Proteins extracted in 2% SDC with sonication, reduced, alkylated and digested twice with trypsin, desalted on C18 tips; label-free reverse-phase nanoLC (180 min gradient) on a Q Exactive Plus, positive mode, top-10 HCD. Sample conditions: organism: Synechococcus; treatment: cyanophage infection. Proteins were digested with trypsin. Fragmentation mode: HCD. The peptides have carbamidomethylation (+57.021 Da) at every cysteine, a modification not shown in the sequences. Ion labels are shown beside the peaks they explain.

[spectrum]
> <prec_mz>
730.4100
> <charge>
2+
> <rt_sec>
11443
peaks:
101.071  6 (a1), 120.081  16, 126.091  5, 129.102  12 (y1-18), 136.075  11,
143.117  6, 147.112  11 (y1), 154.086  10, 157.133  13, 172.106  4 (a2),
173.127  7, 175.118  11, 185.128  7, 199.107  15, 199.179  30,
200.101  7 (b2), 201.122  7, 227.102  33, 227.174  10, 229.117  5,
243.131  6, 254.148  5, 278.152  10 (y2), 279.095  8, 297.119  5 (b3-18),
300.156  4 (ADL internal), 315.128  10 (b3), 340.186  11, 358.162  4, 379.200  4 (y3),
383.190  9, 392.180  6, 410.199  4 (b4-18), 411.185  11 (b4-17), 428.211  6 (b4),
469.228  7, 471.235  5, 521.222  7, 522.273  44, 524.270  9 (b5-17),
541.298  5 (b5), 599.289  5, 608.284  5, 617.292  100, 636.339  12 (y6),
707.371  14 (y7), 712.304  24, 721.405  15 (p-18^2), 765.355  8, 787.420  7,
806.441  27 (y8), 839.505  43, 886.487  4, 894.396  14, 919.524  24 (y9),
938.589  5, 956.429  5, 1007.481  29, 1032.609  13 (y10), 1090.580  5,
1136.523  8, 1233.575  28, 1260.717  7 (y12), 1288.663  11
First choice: QADLLIVAGTVTMK (99%)
PTMs: none
Calculated monoisotopic mass: 1458.8116 Da
Precursor mass error: -4.2 ppm
Matched intensity: 27%
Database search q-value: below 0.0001
Stretches of unproven order: Q1-A2, G9-V11